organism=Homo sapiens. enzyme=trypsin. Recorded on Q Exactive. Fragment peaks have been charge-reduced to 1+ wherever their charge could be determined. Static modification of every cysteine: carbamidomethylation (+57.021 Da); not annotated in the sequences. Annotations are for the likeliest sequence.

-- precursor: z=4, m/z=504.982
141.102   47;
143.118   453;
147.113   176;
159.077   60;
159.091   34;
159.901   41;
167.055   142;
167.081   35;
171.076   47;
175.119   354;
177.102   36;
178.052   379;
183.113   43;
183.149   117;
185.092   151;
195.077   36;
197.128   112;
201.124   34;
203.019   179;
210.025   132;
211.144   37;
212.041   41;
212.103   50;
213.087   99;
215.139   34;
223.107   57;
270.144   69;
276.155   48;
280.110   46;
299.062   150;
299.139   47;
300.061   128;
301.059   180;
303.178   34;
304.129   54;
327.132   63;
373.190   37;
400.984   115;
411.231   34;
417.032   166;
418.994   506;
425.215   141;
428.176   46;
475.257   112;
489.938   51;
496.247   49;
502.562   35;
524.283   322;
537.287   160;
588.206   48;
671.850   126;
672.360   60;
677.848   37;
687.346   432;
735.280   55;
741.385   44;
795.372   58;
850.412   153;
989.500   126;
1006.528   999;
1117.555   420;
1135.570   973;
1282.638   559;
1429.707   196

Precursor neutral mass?
By the relation M = (m/z − 1.00728) × 4, M is 2015.899 Da.

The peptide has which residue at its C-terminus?
Arginine (R).

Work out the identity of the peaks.
175.119 (y1 +R); 303.178 (y3 +GA); 537.287 (y5 +PH); 411.231 (y7²⁺ +QR); 475.257 (y8²⁺ +Q); 1006.528 (y9 +G); 1135.570 (y10 +E); 1282.638 (y11 +F); 1429.707 (y12 +F); 795.372 (y13²⁺ +C); 213.087 (b2 +DP); 327.132 (b3 +N); 428.176 (b4 +T); 588.206 (b5 +C); 735.280 (b6 +F); 989.500 (y9-NH3); 1117.555 (y10-H2O); 195.077 (b2-H2O); 185.092 (a2); 299.139 (a3); 212.103 (internal-PN)

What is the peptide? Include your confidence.
DPNTCFFEGQQRPHGAR (99%)

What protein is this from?
Chordin (CHRD, Q9H2X0), residues 701 to 717.

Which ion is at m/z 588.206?
m/z: 588.206 | Ion: b5 | Description: the first 5 residues (DPNTC), charge 1+